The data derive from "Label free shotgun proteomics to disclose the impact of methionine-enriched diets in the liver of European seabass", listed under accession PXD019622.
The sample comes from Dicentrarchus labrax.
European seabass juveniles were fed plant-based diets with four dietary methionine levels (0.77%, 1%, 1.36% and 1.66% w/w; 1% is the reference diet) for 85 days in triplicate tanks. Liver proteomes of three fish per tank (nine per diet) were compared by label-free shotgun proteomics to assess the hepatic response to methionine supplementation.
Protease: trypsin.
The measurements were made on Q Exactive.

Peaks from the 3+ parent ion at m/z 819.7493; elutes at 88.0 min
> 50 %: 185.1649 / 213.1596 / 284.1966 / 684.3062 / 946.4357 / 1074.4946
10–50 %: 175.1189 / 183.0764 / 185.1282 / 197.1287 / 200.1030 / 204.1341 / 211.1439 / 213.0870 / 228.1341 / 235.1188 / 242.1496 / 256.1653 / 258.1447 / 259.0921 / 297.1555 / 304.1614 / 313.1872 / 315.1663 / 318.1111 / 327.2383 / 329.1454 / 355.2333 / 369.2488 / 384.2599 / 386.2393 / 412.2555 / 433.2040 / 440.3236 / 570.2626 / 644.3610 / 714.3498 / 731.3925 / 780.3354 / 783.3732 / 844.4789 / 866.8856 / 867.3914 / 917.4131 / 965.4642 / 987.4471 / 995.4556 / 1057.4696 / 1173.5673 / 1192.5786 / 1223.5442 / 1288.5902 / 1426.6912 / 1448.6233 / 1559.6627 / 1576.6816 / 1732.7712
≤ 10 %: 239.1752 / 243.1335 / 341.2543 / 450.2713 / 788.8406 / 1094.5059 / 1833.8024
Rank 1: VLAALGVTGVQC[Carbamidomethyl]DVQYVNHEER (very likely)
Molecular formula: C105H169N31O35S
Calculated monoisotopic mass: 2456.2118 Da
Error: +5.8 ppm
Explained intensity: 72%
Backbone bonds with an ion: 18 of 21
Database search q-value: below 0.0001
Neutral mass: 2456.226 Da
Marked peaks:
b2: 213.1596
b3: 284.1966
a2: 185.1649
y8: 1074.4946
y7: 946.4357
y5: 684.3062
y11: 1448.6233
LAA internal: 256.1653
b4: 355.2333
y12: 1576.6816
y10: 1288.5902
y6: 783.3732
y9: 1173.5673
y1: 175.1189
y4: 570.2626
y15²⁺: 917.4131
LA internal: 185.1282
y3: 433.2040
y2: 304.1614
a4: 327.2383
y12-NH3²⁺: 780.3354
y17²⁺: 995.4556
LAAL internal: 369.2488
y12-NH3: 1559.6627
GVT internal: 258.1447
ALG internal: 242.1496
y14: 1732.7712
y14²⁺ iso1: 867.3914
y8-NH3: 1057.4696
AALG internal: 313.1872
y14²⁺: 866.8856
VQ internal: 228.1341
GVTG internal: 315.1663
EE internal: 259.0921
y15: 1833.8024
y12²⁺: 788.8406